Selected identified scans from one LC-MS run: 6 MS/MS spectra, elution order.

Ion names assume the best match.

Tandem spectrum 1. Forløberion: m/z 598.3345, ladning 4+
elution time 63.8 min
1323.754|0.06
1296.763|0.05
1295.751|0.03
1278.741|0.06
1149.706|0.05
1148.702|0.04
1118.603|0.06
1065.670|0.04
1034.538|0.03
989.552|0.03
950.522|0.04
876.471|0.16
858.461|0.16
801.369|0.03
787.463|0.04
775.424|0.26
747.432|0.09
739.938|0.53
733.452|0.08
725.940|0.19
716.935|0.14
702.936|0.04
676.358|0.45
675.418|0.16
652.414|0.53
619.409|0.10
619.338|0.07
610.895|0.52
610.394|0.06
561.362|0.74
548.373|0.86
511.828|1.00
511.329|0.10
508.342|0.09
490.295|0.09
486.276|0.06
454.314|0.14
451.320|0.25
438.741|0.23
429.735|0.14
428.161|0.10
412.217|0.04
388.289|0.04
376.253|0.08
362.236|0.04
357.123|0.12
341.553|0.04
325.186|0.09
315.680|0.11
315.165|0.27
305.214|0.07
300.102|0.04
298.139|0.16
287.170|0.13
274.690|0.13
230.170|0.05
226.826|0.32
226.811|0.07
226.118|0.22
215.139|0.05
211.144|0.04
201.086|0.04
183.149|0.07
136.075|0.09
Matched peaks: 548.373 [y2], 676.358 [b4], 315.165 [INS internal], 775.424 [b5], 451.320 [y1], 876.471 [b6], 858.461 [b6-H2O], 274.690 [y2++], 619.409 [y3], 325.186 [PIN internal], 490.295 [b2], 747.432 [a5], 733.452 [y4], 376.253 [b1], 619.338 [b3], 305.214 [intact tag], 1118.603 [b8], 412.217 [PINS internal], 989.552 [b7]
Suggested sequence: (+304.21)-ANT(+27.99)GVTLEPINSQNAPK(+304.21) 0.90
Modifications: a TMTpro tag on the N-terminus, formylation on T3 and a TMTpro tag on K17; Elemental formula: C91[13C]14H174N24[15N]4O34; Share of listed intensity explained: 33%

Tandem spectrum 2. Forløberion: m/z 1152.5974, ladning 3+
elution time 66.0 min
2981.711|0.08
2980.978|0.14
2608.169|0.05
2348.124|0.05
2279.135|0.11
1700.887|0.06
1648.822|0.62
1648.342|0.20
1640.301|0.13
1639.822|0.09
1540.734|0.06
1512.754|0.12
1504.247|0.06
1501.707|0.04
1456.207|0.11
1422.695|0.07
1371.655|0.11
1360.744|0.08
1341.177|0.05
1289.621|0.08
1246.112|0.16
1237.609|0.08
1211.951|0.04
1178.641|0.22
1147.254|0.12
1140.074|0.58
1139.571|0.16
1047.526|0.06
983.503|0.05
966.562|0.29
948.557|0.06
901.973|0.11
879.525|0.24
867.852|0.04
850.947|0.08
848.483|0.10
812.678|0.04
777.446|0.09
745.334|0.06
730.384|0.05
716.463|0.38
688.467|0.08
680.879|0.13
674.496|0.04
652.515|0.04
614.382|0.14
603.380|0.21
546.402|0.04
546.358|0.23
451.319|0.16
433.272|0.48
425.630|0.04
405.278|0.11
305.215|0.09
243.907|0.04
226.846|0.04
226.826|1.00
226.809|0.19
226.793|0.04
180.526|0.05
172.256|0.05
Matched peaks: 433.272 [b1], 716.463 [b4], 966.562 [b6], 879.525 [b5], 546.358 [b2], 1178.641 [b8], 603.380 [b3], 1246.112 [b19-H2O++], 1139.571 [y16++], 451.319 [y1], 614.382 [y2], 680.879 [y8++], 405.278 [a1], 848.483 [y4], 777.446 [y3], 305.215 [intact tag], 1360.744 [y8], 688.467 [a4], 850.947 [y11++], 1700.887 [y11]
Suggested sequence: (+304.21)-QIGIYSPN(+0.98)GQQYTPQDREQVAYYK(+304.21) 0.98
Modifications: a TMTpro tag on the N-terminus, deamidation on N8 and a TMTpro tag on K24; Elemental formula: C143[13C]14H237N35[15N]4O48; Share of listed intensity explained: 41%

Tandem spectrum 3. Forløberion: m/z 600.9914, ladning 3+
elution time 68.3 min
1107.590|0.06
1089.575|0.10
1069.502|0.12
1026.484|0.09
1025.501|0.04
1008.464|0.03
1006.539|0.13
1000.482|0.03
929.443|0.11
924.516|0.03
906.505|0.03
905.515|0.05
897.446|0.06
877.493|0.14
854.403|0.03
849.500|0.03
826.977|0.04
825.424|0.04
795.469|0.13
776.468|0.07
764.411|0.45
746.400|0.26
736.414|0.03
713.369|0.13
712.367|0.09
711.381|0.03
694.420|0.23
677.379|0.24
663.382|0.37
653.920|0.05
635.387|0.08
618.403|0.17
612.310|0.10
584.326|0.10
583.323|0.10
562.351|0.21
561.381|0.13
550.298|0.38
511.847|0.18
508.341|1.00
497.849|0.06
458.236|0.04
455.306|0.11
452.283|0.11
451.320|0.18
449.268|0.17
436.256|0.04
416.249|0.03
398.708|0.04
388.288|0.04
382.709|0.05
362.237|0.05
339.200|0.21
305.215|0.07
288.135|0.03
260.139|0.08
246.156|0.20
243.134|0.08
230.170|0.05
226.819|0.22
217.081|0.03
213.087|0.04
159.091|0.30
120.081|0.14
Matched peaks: 550.298 [b2], 663.382 [b3], 246.156 [y2], 612.310 [y6], 635.387 [a3], 776.468 [b4], 305.215 [intact tag], 905.515 [b5], 436.256 [b1], 825.424 [y8], 458.236 [y4], 1025.501 [y10], 711.381 [y7]
Suggested sequence: (+304.21)-MNIIEANVAT(-18.01)PDAR 0.85
Modifications: a TMTpro tag on the N-terminus and dehydration on T10; Elemental formula: C71[13C]7H130N20[15N]2O24S; Share of listed intensity explained: 19%

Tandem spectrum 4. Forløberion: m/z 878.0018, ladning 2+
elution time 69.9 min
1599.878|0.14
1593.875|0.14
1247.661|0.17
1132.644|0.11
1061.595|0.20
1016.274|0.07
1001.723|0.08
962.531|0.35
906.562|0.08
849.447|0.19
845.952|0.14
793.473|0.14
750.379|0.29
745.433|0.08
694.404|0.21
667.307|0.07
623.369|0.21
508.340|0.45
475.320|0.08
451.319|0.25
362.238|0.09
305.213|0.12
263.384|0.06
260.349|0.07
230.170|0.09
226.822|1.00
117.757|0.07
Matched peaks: 508.340 [y2], 962.531 [b6], 750.379 [b4], 451.319 [y1], 694.404 [y4], 623.369 [y3], 1061.595 [b7], 849.447 [b5], 1247.661 [b9], 793.473 [y5], 305.213 [intact tag], 1132.644 [b8], 362.238 [b1], 906.562 [y6], 475.320 [b2]
Suggested sequence: (+304.21)-GIC(+57.02)DVLVAN(+0.98)GK(+304.21) 0.99
Modifications: a TMTpro tag on the N-terminus, carbamidomethylation on C3, deamidation on N9 and a TMTpro tag on K11; Elemental formula: C64[13C]14H133N15[15N]4O23S; Share of listed intensity explained: 59%

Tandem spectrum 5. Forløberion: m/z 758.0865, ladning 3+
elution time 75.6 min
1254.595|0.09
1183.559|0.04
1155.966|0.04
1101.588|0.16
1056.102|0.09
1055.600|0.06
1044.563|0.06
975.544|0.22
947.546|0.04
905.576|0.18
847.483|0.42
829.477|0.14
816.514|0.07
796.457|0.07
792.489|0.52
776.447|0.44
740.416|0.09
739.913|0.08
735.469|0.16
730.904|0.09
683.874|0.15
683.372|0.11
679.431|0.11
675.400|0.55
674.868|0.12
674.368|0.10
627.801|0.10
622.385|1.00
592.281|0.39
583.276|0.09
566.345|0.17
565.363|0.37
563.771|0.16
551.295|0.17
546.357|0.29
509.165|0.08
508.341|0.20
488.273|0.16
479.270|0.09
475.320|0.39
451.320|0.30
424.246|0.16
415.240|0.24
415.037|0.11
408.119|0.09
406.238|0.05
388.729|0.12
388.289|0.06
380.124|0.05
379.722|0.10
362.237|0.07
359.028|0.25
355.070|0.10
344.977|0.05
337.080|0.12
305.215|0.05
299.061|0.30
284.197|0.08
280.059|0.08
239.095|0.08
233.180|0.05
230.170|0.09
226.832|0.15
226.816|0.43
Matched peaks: 622.385 [y4], 675.400 [b4], 792.489 [y6], 776.447 [b5], 847.483 [b6], 475.320 [b2], 565.363 [y3], 451.320 [y1], 546.357 [b3], 975.544 [b7], 508.341 [y2], 905.576 [y7], 735.469 [y5], 829.477 [b6-H2O], 337.080 [QC(+47.98)G internal], 408.119 [AQC(+47.98)G internal], 1254.595 [b10], 280.059 [QC(+47.98) internal], 284.197 [ILG internal], 362.237 [b1], 305.215 [intact tag], 947.546 [a7], 1183.559 [b9]
Suggested sequence: (+304.21)-GIAETAQC(+47.98)GAILGIGGGK(+304.21) 0.90
Modifications: a TMTpro tag on the N-terminus, trioxidation on C8 and a TMTpro tag on K18; Elemental formula: C84[13C]14H168N22[15N]4O32S; Share of listed intensity explained: 53%

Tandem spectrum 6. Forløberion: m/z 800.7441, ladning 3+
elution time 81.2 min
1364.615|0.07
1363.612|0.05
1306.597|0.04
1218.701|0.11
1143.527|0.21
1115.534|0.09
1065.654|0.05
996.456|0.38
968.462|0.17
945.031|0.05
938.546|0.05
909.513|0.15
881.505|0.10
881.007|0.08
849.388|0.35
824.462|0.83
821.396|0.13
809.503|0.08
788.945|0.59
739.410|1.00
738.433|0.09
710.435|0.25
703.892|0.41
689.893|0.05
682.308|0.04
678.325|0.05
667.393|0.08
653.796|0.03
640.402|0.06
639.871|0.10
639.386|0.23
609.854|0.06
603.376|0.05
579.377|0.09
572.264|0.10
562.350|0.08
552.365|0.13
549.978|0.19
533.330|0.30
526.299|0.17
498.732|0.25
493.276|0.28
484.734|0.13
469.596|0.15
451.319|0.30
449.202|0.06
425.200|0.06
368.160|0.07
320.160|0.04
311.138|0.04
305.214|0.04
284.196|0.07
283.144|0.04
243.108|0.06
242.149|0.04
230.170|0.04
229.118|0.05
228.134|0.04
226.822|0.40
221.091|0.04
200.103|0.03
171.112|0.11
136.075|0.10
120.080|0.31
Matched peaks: 996.456 [b6], 849.388 [b5], 120.080 [imm F], 451.319 [y1], 710.435 [y4], 1143.527 [b7], 968.462 [a6], 552.365 [y2], 821.396 [a5], 136.075 [imm Y], 1115.534 [a7], 809.503 [y5], 1364.615 [b9 13C], 368.160 [FYG internal], 449.202 [YGVE internal], 1363.612 [b9], 678.325 [b3], 938.546 [y6], 1306.597 [b8], 305.214 [intact tag], 320.160 [YGV internal]
Suggested sequence: (+304.21)-S(+27.99)EEGNFFYGVEVASTK(+304.21) 0.85
Modifications: a TMTpro tag on the N-terminus, formylation on S1 and a TMTpro tag on K16; Elemental formula: C96[13C]14H164N20[15N]4O35; Share of listed intensity explained: 30%; Taxon: Bdellovibrio bacteriovorus

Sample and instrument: Peptides were generated by digestion with trypsin. Instrument for these spectra: Orbitrap Fusion Lumos.